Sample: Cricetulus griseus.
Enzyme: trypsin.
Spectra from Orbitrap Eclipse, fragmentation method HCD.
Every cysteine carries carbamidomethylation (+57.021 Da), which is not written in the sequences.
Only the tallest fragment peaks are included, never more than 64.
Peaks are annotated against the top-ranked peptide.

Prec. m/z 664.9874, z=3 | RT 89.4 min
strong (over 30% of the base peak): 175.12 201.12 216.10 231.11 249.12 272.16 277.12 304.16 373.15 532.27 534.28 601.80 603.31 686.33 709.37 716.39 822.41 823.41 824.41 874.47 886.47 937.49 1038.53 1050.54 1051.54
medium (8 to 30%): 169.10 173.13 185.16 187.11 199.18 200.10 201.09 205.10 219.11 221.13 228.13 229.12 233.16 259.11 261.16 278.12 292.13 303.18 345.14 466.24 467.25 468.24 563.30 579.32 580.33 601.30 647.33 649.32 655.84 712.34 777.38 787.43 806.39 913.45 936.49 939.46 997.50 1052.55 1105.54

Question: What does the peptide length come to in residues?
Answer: It has 18 residues.

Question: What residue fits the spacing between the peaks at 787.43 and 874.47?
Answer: The gap amounts to 87.04; the matching residue is serine (S) at residue mass 87.03.

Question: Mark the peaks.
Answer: y(1) +R 175.12; y(2) +E 304.16; y(4) +LD 532.27; y(5) +A 603.31; y(6) +L 716.39; y(7) +A 787.43; y(8) +S 874.47; b(2) +TN 216.10; b(3) +E 345.14; b(6) +VEI 686.33; int SAL 272.16

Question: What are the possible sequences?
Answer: TNEVEIMSSQSALALDER (99%)